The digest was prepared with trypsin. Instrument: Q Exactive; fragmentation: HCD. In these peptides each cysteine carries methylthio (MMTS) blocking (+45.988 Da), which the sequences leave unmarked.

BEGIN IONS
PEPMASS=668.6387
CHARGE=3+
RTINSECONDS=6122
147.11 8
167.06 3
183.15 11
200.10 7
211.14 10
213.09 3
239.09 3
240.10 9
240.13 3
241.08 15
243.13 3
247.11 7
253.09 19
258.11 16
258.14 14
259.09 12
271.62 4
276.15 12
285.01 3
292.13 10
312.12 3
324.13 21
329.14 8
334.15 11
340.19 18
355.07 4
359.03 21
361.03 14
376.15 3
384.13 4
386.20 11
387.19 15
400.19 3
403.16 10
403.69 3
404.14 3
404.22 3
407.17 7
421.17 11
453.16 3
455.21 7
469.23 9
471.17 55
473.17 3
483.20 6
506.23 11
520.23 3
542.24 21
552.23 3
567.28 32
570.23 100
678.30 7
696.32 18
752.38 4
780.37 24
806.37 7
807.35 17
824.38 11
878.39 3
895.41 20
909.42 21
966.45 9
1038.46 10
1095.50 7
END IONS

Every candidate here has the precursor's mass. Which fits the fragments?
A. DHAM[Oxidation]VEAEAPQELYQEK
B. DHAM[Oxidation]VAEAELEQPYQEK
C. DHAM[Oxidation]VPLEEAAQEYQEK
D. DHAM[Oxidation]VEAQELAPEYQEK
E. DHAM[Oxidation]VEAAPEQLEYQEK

DHAM[Oxidation]VPLEEAAQEYQEK, option C.

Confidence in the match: 99%
Marked peaks: y1 = 147.11; y2 = 276.15; y3 = 404.22; y4 = 567.28; y5 = 696.32; y6 = 824.38; y7 = 895.41; y8 = 966.45; y9 = 1095.50; b2 = 253.09; b3 = 324.13; b4 = 471.17; b5 = 570.23; b6++ = 334.15; b7 = 780.37; b8 = 909.42; b8++ = 455.21; b9 = 1038.46; y2-H2O = 258.14; y3-H2O = 386.20; y3-NH3 = 387.19; y5-H2O = 678.30; y6-H2O = 806.37; y6-NH3 = 807.35; y6-H2O++ = 403.69; y7-NH3 = 878.39; b4-CH4SO = 407.17; b4-H2O = 453.16; b5-CH4SO = 506.23; b5-H2O = 552.23; a5 = 542.24; a7 = 752.38; PL-CO internal = 183.15; AQ internal = 200.10; PL internal = 211.14; QE-H2O internal = 240.10; EE-H2O internal = 241.08; LE internal = 243.13; QE internal = 258.11; EE internal = 259.09; YQ internal = 292.13; AQE internal = 329.14; PLE internal = 340.19; QEY-H2O internal = 403.16; QEY internal = 421.17; PLEE internal = 469.23